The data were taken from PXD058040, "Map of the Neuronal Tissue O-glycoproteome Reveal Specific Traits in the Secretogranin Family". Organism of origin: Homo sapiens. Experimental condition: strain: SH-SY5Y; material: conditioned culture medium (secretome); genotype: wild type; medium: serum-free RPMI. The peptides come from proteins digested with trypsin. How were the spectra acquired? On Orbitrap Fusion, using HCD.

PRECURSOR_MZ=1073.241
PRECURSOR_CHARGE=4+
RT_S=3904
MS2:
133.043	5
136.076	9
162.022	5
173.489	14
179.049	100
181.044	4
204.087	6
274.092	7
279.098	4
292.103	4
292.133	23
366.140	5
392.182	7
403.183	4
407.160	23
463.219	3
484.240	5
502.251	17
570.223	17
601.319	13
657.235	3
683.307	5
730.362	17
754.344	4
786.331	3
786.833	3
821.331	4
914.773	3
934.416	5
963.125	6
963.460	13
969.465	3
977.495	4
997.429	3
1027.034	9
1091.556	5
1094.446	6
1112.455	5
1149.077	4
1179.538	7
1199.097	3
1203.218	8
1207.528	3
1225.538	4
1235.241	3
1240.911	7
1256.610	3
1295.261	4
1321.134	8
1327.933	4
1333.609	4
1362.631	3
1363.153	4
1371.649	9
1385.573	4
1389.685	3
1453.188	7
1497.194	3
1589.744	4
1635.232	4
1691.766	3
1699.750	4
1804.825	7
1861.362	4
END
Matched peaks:
ion	m/z
immonium C(cam)	133.04
immonium Y	136.08
y1	179.05
internal YD	279.10
y2	292.13
internal LYD	392.18
b4	403.18
y3	407.16
internal ALYD	463.22
b5-H2O	484.24
b5	502.25
y4	570.22
b6	601.32
y5	683.31
b7	730.36
y6	754.34
b18 2+	977.50
y8	997.43
b19 2+	1027.03
b20 2+	1091.56
y9-H2O	1094.45
y9	1112.46
b22 2+	1199.10
y10-H2O	1207.53
y10	1225.54
b23 2+	1256.61
b24 2+	1321.13
b25-NH3 2+	1363.15
b25 2+	1371.65
y11	1385.57
b13	1389.69
b26 2+	1453.19
b28 2+	1589.74
Call: VSDTVVEPYNATLSVHQLVENTDETYC[Carbamidomethyl]IDNEALYDIC[Carbamidomethyl]
How sure: almost certain, 99%
Modified residues: carbamidomethylation on C27 and carbamidomethylation on C37 | Backbone bonds with an ion: 22 of 36 | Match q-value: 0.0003 | Residues whose order the peaks leave open: V1-T4, P8-L13, S14-L18, N21-T22, N30-E31